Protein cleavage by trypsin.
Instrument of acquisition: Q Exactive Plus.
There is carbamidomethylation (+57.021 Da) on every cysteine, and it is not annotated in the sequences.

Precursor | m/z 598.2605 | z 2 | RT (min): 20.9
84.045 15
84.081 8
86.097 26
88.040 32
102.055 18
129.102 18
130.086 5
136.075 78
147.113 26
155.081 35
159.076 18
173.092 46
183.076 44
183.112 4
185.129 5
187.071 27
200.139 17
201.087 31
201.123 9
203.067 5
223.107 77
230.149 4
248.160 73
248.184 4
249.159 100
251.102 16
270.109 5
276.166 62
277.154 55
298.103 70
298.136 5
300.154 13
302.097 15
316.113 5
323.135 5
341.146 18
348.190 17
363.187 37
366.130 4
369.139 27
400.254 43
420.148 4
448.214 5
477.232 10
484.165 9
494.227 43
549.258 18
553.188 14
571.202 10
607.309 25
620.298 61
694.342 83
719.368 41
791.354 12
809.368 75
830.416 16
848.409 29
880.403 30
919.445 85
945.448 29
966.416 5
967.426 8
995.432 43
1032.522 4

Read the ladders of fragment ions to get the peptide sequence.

The precursor m/z of 598.2605 at charge 2+ translates to a neutral mass of 1194.506 Da.

The y series is read from the C-terminus and starts from water plus a proton (19.018):
y1 147.113: +128.095 = K
y2 248.160: +101.047 = T
y3 363.187: +115.027 = D
y4 494.227: +131.040 = M
y5 607.309: +113.082 = L/I
y6 694.342: +87.033 = S
y7 809.368: +115.026 = D
y8 880.403: +71.035 = A
y9 995.432: +115.029 = D
The last y ion falls 200.08 short of MH+, which corresponds to a gap that could be A + E

b series from the N-terminal end, starting value H+ (1.007):
b2 201.087: +200.080 = a gap that could be A + E
b3 316.113: +115.026 = D

What the steps support is <200.080>DADSLMDTK; they leave the rest open. L stands for leucine or isoleucine, which have the same mass.

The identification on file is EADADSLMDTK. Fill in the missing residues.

Gap 200.080 -> EA (200.080)
The peptide's calculated mass is 1194.507 Da.

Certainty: secure
Peak labels: 147.11 (y1), 248.16 (y2), 363.19 (y3), 494.23 (y4), 607.31 (y5), 694.34 (y6), 809.37 (y7), 880.40 (y8), 995.43 (y9), 201.09 (b2), 316.11 (b3), 129.10 (y1-H2O), 130.09 (y1-NH3), 230.15 (y2-H2O), 791.35 (y7-H2O), 183.08 (b2-H2O), 298.10 (b3-H2O), 369.14 (b4-H2O), 484.17 (b5-H2O), 571.20 (b6-H2O), 102.06 (a1), 173.09 (a2), 159.08 (int(AD-CO)), 183.11 (int(SL-H2O)), 187.07 (int(AD)), 201.12 (int(SL)), 203.07 (int(DS)), 302.10 (int(DAD)), 84.05 (E-H2O immonium), 84.08 (K-NH3 immonium), 86.10 (L/I immonium), 88.04 (D immonium)
Probably co-isolated: YLAEVATGDTR/2 at m/z 598.30, with 276.17 (y2), 277.15 (b2), 348.19 (b3), 448.21 (y4), 477.23 (b4), 549.26 (y5), 620.30 (y6), 719.37 (y7), 848.41 (y8), 919.45 (y9)